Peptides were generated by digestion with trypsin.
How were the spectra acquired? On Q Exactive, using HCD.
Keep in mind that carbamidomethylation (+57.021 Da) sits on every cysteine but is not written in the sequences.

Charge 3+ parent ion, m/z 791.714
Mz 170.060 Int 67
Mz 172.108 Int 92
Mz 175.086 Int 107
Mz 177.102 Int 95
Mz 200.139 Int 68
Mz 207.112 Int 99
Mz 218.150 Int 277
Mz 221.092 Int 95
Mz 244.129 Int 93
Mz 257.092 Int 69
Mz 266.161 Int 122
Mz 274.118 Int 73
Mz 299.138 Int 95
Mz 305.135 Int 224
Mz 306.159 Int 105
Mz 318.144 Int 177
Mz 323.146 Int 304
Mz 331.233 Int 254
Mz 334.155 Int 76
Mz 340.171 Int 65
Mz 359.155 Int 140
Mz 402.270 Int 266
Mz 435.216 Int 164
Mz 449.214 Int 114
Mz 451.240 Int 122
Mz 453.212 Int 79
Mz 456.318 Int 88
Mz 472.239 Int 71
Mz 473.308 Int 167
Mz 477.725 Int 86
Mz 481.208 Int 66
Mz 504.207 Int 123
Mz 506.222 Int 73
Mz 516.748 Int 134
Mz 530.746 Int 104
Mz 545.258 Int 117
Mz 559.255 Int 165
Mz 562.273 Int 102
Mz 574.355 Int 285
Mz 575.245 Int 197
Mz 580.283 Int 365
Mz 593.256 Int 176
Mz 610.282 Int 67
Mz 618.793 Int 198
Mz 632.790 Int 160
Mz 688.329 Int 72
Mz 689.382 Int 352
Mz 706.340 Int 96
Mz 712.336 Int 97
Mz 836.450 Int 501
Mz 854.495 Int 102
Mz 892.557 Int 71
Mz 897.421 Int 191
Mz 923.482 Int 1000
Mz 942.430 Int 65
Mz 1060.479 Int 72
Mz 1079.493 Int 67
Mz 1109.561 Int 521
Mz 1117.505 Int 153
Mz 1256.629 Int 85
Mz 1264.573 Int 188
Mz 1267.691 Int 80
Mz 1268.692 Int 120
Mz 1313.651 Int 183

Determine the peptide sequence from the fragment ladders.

Precursor at m/z 791.714 and 3+, hence neutral mass 2372.120 Da.

y series from the C-terminal end, starting value H2O + H+ (19.018):
y2 218.150: +199.132 = tentatively A + K, order unknown
y3 331.233: +113.083 = L/I
y4 402.270: +71.037 = A
y5 473.308: +71.038 = A
y6 574.355: +101.047 = T
y7 689.382: +115.027 = D
y8 836.450: +147.068 = F
y9 923.482: +87.032 = S
y10 1109.561: +186.079 = W
y11 1256.629: +147.068 = F
y12 1313.651: +57.022 = G
Between the last y ion and the whole peptide (MH+): 1059.48 = residues not identified by this step

b ladder from the N-terminus, baseline proton = 1.007:
b 323.146: +322.139 = residues not identified by this step
b 451.240: +128.094 = K
b 580.283: +129.043 = E
b 897.421: +317.138 = tentatively M + W, order unknown
b 1060.479: +163.058 = Y
b 1117.505: +57.026 = G
b 1264.573: +147.068 = F

That gives [322.139]KE[317.138]YGFWSFDTAAL[199.132]; these steps do not settle the rest. Read L as L or I.

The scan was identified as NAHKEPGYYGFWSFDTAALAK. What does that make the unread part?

322.139 Da is NAH, whose residues add up to 322.139.
317.138 Da is PGY, whose residues add up to 317.138.
199.132 Da is AK, whose residues add up to 199.132.
The whole peptide comes to 2372.123 Da, against 2372.120 measured.

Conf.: 0.99
Peak annotations:
200.139: y(2)-H2O
218.150: y(2)
221.092: internal GY
244.129: internal TAA
266.161: internal HK
274.118: internal WS
305.135: b(3)-H2O
306.159: internal FW-CO
318.144: internal PGY
323.146: b(3)
331.233: y(3)
334.155: internal FW
359.155: internal DTAA
402.270: y(4)
449.214: b(8)^2+
451.240: b(4)
473.308: y(5)
481.208: internal PGYY
530.746: b(9)^2+
559.255: b(10)^2+
562.273: b(5)-H2O
574.355: y(6)
580.283: b(5)
632.790: b(11)^2+
689.382: y(7)
836.450: y(8)
897.421: b(8)
923.482: y(9)
1060.479: b(9)
1109.561: y(10)
1117.505: b(10)
1256.629: y(11)
1264.573: b(11)
1313.651: y(12)